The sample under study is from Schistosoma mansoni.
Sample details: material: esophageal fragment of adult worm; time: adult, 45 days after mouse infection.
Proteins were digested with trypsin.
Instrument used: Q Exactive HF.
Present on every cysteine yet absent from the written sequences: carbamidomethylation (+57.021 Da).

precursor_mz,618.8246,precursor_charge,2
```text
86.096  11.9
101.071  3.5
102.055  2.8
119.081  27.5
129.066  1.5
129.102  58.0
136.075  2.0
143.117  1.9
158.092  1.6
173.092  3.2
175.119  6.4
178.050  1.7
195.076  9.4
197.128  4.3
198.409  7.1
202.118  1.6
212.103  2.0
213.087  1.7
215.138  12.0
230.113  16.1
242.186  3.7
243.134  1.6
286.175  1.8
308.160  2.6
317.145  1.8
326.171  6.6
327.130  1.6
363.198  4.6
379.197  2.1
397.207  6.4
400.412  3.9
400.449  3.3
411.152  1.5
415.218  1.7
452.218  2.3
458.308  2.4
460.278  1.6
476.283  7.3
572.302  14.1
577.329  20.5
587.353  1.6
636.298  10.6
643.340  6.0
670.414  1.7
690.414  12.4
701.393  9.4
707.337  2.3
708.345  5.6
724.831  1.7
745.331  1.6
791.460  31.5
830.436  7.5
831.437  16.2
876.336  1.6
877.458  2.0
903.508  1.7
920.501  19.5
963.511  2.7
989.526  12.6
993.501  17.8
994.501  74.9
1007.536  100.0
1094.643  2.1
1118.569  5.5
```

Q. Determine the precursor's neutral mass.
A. The expression (m/z − 1.00728) × 2 evaluates to 1235.635 Da.

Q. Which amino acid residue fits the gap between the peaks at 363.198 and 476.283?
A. The interval measures 113.085 and matches leucine or isoleucine (L/I), residue mass 113.084.

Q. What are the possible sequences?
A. {"TQSETLTLTSR": "99%"}

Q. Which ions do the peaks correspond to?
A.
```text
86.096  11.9 immonium L/I
101.071  3.5 immonium Q
102.055  2.8 immonium E
119.081  27.5 unknown
129.066  1.5 unknown
129.102  58.0 unknown
136.075  2.0 unknown
143.117  1.9 unknown
158.092  1.6 y1-NH3
173.092  3.2 unknown
175.119  6.4 y1
178.050  1.7 unknown
195.076  9.4 unknown
197.128  4.3 TL-H2O internal
198.409  7.1 unknown
202.118  1.6 a2
212.103  2.0 b2-H2O
213.087  1.7 b2-NH3
215.138  12.0 TL internal
230.113  16.1 b2
242.186  3.7 unknown
243.134  1.6 unknown
286.175  1.8 unknown
308.160  2.6 unknown
317.145  1.8 b3
326.171  6.6 unknown
327.130  1.6 unknown
363.198  4.6 y3
379.197  2.1 unknown
397.207  6.4 unknown
400.412  3.9 unknown
400.449  3.3 unknown
411.152  1.5 unknown
415.218  1.7 unknown
452.218  2.3 unknown
458.308  2.4 unknown
460.278  1.6 unknown
476.283  7.3 y4
572.302  14.1 unknown
577.329  20.5 y5
587.353  1.6 unknown
636.298  10.6 unknown
643.340  6.0 unknown
670.414  1.7 unknown
690.414  12.4 y6
701.393  9.4 unknown
707.337  2.3 unknown
708.345  5.6 unknown
724.831  1.7 unknown
745.331  1.6 unknown
791.460  31.5 y7
830.436  7.5 unknown
831.437  16.2 unknown
876.336  1.6 unknown
877.458  2.0 unknown
903.508  1.7 unknown
920.501  19.5 y8
963.511  2.7 unknown
989.526  12.6 y9-H2O
993.501  17.8 unknown
994.501  74.9 unknown
1007.536  100.0 y9
1094.643  2.1 unknown
1118.569  5.5 y10-NH3
```

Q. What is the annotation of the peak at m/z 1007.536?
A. m/z: 1007.536 | Ion: y9 | Description: the last 9 residues (SETLTLTSR), charge 1+